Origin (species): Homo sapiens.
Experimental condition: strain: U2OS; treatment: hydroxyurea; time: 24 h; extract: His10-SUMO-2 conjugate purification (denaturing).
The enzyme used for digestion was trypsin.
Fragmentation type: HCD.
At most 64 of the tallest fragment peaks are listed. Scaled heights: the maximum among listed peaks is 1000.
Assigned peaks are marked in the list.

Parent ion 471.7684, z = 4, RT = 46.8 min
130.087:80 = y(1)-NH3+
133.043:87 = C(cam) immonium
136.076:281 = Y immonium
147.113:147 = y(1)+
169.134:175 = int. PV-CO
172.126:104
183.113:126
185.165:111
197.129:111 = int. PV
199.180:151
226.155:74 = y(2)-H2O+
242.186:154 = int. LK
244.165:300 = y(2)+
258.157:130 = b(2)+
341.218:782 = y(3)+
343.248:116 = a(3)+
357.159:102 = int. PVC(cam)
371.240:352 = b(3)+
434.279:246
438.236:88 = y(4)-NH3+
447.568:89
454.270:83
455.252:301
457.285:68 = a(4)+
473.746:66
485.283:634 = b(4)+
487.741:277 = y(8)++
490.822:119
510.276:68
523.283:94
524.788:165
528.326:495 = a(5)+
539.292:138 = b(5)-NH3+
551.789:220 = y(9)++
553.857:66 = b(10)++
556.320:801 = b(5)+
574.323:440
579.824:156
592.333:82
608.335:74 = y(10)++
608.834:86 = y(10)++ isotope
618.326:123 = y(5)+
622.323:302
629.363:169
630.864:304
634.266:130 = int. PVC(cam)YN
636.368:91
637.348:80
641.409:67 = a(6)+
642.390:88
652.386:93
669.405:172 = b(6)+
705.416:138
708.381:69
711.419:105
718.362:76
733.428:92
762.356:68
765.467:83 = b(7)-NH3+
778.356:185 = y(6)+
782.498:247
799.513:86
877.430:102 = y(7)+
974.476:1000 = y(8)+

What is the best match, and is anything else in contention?
#1 RTINALLKPVC(cam)YNPPK | very high

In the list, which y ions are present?
y1, y2, y3, y5, y6, y7, y8, y9 and y10.

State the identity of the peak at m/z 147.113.
The peak at m/z 147.113 belongs to y(1)+, i.e. the last residue (K), charge 1+.